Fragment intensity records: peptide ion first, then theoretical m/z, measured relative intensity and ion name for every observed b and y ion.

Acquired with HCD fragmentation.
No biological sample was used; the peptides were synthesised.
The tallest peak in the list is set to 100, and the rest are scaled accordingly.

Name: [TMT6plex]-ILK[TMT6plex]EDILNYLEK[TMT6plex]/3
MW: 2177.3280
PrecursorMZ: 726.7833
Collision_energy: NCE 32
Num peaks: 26
343.254 7 b(1)
376.276 14 y(1)
407.302 3 b(3)^2+
456.338 2 b(2)
471.823 6 b(4)^2+
505.318 21 y(2)
529.337 100 b(5)^2+
585.879 27 b(6)^2+
618.402 20 y(3)
642.421 32 b(7)^2+
699.442 39 b(8)^2+
780.974 27 b(9)^2+
781.466 30 y(4)
837.516 11 b(10)^2+
862.006 4 y(10)^2+
895.509 20 y(5)
902.037 8 b(11)^2+
918.548 11 y(11)^2+
1008.593 11 y(6)
1057.666 3 b(5)
1121.677 22 y(7)
1170.750 2 b(6)
1236.704 2 y(8)
1283.834 2 b(7)
1365.746 1 y(9)
1397.877 1 b(8)

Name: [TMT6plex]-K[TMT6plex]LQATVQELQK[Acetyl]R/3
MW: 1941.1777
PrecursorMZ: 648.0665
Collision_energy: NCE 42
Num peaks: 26
175.119 76 y(1)
294.218 38 b(1)^2+
345.224 16 y(2)
350.760 31 b(2)^2+
414.789 100 b(3)^2+
450.308 51 b(4)^2+
473.283 15 y(3)
500.831 87 b(5)^2+
550.366 42 b(6)^2+
586.367 46 y(4)
587.428 14 b(1)
614.395 40 b(7)^2+
678.916 38 b(8)^2+
700.512 8 b(2)
715.410 21 y(5)
799.488 7 b(10)^2+
828.571 8 b(3)
843.468 33 y(6)
884.540 6 b(11)^2+
899.608 8 b(4)
942.537 21 y(7)
1000.656 8 b(5)
1043.584 20 y(8)
1114.621 19 y(9)
1242.680 8 y(10)
1355.764 13 y(11)

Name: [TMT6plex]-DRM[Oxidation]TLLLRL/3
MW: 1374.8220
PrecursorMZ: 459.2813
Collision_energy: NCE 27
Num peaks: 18
132.102 19 y(1)
251.153 81 b(2)^2+
257.689 10 y(4)^2+
288.203 6 y(2)
314.231 6 y(5)^2+
324.670 36 b(3)^2+
345.197 42 b(1)
375.194 14 b(4)^2+
401.287 58 y(3)
431.736 19 b(5)^2+
488.278 58 b(6)^2+
501.298 7 b(2)
514.371 100 y(4)
516.323 32 y(8)^2+
544.820 36 b(7)^2+
627.455 62 y(5)
728.503 22 y(6)
875.538 9 y(7)

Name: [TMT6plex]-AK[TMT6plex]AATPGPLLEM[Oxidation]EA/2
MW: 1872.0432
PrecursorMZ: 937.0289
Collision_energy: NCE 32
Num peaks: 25
219.098 4 y(2)
301.207 5 b(1)
366.133 24 y(3)
495.176 6 y(4)
528.334 37 b(7)^2+
576.861 9 b(8)^2+
608.260 4 y(5)
633.403 100 b(9)^2+
658.465 11 b(2)
689.945 70 b(10)^2+
721.344 1 y(6)
729.502 12 b(3)
754.466 81 b(11)^2+
800.539 29 b(4)
818.396 6 y(7)
827.984 18 b(12)^2+
875.418 2 y(8)
892.505 15 b(13)^2+
901.587 87 b(5)
972.471 21 y(9)
1055.661 17 b(7)
1073.518 2 y(10)
1265.798 12 b(9)
1378.882 9 b(10)
1507.925 4 b(11)

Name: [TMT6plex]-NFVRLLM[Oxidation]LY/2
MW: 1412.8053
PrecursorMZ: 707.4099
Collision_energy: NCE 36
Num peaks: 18
182.081 52 y(1)
295.165 58 y(2)
344.213 77 b(1)
373.729 98 b(4)^2+
430.271 40 b(5)^2+
442.201 10 y(3)
486.813 100 b(6)^2+
491.282 98 b(2)
560.331 94 b(7)^2+
590.350 85 b(3)
616.873 31 b(8)^2+
746.451 19 b(4)
824.470 8 y(6)
859.535 42 b(5)
923.538 10 y(7)
972.619 25 b(6)
1070.607 10 y(8)
1119.655 8 b(7)

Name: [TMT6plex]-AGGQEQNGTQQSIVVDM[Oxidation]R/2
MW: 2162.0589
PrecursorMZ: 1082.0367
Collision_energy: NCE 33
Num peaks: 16
175.119 12 y(1)
301.207 18 b(1)
322.154 100 y(2)
358.229 6 b(2)
415.250 6 b(3)
437.181 12 y(3)
536.250 6 y(4)
543.309 18 b(4)
635.318 12 y(5)
672.351 24 b(5)
800.410 12 b(6)
914.453 18 b(7)
1072.522 12 b(9)
1328.639 6 b(11)
1528.755 6 b(13)
1841.919 12 b(16)

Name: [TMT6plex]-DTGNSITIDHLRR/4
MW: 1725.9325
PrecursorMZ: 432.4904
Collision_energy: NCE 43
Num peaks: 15
175.119 100 y(1)
222.656 2 y(3)^2+
291.185 80 y(4)^2+
331.220 6 y(2)
345.197 80 b(1)
348.699 9 y(5)^2+
405.241 6 y(6)^2+
444.304 7 y(3)
446.245 64 b(2)
455.764 15 y(7)^2+
503.266 77 b(3)
581.363 6 y(4)
617.309 54 b(4)
696.390 4 y(5)
704.341 20 b(5)

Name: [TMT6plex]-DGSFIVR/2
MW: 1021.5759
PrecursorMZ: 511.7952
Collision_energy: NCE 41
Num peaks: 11
175.119 97 y(1)
274.187 8 y(2)
345.197 42 b(1)
387.271 4 y(3)
402.219 6 b(2)
489.251 47 b(3)
534.340 4 y(4)
621.372 5 y(5)
636.319 100 b(4)
678.393 74 y(6)
749.403 34 b(5)